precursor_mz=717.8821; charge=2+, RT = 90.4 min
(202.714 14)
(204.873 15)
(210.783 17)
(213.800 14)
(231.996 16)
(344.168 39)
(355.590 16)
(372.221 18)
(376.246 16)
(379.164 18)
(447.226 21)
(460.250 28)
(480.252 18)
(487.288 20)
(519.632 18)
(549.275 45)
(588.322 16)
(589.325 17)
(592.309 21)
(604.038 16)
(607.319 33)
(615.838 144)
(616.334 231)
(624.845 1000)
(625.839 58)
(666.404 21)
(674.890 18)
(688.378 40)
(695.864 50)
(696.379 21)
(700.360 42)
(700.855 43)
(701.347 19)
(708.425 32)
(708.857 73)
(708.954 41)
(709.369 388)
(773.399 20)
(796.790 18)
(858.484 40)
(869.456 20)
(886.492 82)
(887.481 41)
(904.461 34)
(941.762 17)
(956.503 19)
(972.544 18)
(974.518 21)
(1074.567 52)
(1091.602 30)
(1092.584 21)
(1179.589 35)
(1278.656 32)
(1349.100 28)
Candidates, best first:
1) RVFQGQGLSTRW (prob. 99%)
PTMs: none; Formula: C64H99N21O17; Share of listed intensity explained: 30%; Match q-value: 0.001; Residues whose order the peaks leave open: F3-Q4, Q6-G7, S9-T10
Matched peaks: y(4) at 549.275, y(8) at 904.461, y(10) at 1179.589, y(11) at 1278.656, b(5) at 588.322, b(7) at 773.399, b(8) at 886.492, b(10) at 1074.567, b(11)++ at 615.838, y(2)-NH3 at 344.168, b(8)-NH3 at 869.456, b(11)-NH3++ at 607.319, precursor-NH3++ at 709.369

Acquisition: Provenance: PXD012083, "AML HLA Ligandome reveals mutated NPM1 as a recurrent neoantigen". Taxon: Homo sapiens. Sample details: material: peripheral blood mononuclear cells; clinical group: acute myeloid leukemia; extract: HLA-bound peptides (immunoprecipitation). The peptides under study were measured in the absence of a protease digestion step. Precursors were fragmented using CID.